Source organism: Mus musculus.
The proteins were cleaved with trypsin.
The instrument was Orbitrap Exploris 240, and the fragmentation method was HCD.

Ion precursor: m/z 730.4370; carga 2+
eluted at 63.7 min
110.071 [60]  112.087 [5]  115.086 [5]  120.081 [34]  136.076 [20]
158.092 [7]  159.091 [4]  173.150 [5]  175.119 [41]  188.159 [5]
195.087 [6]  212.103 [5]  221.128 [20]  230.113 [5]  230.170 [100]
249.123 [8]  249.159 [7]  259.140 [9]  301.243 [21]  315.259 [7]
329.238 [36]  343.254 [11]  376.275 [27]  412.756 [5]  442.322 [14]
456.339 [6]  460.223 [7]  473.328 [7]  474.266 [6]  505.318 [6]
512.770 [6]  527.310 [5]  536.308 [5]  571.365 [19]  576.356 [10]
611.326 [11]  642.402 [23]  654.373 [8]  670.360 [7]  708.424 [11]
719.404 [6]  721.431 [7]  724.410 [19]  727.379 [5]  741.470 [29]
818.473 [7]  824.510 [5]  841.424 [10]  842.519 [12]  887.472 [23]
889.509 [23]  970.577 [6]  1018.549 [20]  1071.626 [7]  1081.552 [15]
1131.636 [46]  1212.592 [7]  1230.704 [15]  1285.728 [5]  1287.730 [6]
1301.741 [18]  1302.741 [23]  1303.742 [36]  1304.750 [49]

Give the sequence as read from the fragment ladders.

Precursor (2+) at m/z 730.4370: neutral mass 1458.859 Da.

y series, C-terminal end first, starting from the mass of water plus a proton (19.018):
y1 175.119: +156.101 = R
y ion 719.404: +544.285 = residues not identified by this step
y ion 818.473: +99.069 = V
y ion 889.509: +71.036 = A
y ion 1018.549: +129.040 = E
y ion 1131.636: +113.087 = L/I
Between the last y ion and the whole peptide (MH+): 328.23 = V with the terminal +229.16

From the N-terminus, the b series, with one proton (1.007) as its origin:
b1 329.238: +328.231 = V with the terminal +229.16
b2 442.322: +113.084 = L/I
b3 571.365: +129.043 = E
b4 642.402: +71.037 = A
b5 741.470: +99.068 = V
b6 842.519: +101.049 = T
b7 970.577: +128.058 = Q
b8 1071.626: +101.049 = T
From the final b ion to the whole peptide (MH+ minus water): 370.23 = residues not identified by this step

From b 1071.626, y 175.119 and the neutral mass: 214.13 = maybe L/I + T; order not shown

Partial sequence: [TMT6plex]-VLEAVTQT{214.13}R. L = Leu or Ile.

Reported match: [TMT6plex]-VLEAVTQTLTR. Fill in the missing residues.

Gap 214.13 -> LT (214.132)
Whole peptide: calculated 1458.861 Da, measured 1458.859.

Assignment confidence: firm
Fragment annotation: 112.087 imm. R-NH3, 158.092 y1-NH3, 175.119 y1, 230.170 tag ion, 259.140 y2-NH3, 301.243 a1, 329.238 b1, 442.322 b2, 571.365 b3, 642.402 b4, 719.404 y6, 721.431 prec-H2O^2+, 741.470 b5, 818.473 y7, 824.510 b6-H2O, 842.519 b6, 889.509 y8, 970.577 b7, 1018.549 y9, 1071.626 b8, 1131.636 y10